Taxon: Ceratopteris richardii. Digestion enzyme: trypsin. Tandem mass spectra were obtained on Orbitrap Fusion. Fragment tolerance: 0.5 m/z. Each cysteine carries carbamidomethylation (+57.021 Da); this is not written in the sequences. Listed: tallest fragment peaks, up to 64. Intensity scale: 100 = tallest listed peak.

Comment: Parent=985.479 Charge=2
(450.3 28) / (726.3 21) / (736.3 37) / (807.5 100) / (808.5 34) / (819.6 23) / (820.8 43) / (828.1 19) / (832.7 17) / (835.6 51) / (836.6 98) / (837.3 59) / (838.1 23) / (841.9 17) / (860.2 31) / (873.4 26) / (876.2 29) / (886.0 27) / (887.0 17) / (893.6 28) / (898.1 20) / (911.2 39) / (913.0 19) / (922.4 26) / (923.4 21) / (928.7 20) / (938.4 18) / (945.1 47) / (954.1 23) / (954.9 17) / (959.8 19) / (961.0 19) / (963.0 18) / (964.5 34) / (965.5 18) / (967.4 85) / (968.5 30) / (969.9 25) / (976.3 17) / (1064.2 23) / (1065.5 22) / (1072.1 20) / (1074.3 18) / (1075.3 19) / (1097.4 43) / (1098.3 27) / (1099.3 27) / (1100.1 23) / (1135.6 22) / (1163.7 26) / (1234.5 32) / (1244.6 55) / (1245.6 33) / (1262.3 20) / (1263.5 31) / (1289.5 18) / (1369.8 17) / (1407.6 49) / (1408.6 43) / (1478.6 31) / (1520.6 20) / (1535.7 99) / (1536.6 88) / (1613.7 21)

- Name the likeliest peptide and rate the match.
  LALHGAYFDFVNGDFQR (confidence 0.99)

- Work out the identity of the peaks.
  y3 450.3; b7 726.3; y6 736.3; y14^2 837.3; b8 873.4; y15^2 893.6; precursor-18^2 976.3; y9 1097.4; y9 isotope 1098.3; b10 1135.6; b11 1234.5; y10 1244.6; y10 isotope 1245.6; y11 1407.6; y11 isotope 1408.6; y12 1478.6; b14 1520.6; y13 1535.7; y13 isotope 1536.6

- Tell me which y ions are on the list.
  y3, y6, y9, y10, y11, y12, y13, y14 and y15.

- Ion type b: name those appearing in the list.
  b7, b8, b10, b11 and b14.